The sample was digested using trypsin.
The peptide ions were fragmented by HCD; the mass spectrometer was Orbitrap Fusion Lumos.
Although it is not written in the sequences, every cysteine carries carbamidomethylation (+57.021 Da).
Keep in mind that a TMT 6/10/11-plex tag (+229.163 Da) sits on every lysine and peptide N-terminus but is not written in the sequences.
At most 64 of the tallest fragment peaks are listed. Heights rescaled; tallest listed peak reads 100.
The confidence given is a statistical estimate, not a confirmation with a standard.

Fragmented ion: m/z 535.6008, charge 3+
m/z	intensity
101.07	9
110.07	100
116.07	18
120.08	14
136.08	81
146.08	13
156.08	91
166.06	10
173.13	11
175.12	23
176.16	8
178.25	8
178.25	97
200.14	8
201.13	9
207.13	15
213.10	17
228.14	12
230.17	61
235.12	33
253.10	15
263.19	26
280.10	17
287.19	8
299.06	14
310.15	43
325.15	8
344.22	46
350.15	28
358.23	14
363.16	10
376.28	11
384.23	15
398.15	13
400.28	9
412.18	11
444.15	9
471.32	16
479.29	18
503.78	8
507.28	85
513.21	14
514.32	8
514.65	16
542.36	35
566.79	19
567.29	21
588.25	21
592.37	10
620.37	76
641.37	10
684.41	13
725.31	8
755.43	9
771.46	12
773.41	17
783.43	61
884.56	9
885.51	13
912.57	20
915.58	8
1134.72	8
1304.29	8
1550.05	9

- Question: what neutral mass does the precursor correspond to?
  Take the m/z, subtract 1.00728, multiply what remains by 3, and you get 1603.781 Da.

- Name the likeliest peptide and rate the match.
  #1 NYLYPHDYPGH (99%)

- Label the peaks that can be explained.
  imm H	110.07
y1	156.08
b2	507.28
imm Y	136.08
b3	620.37
b4	783.43
intact tag	230.17
b1	344.22
y3	310.15
int PH	235.12
int PHD	350.15
y5	588.25
b7++ isotope	567.29
b7++	566.79
a2	479.29
y2	213.10
int PH-CO	207.13
int HD	253.10
int YPHD	513.21
a3	592.37
y6++	363.16
a4	755.43
y6	725.31

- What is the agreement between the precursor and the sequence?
  Against the calculated m/z of 535.5947, the error is +11.4 ppm.

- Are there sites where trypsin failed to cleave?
  No, none.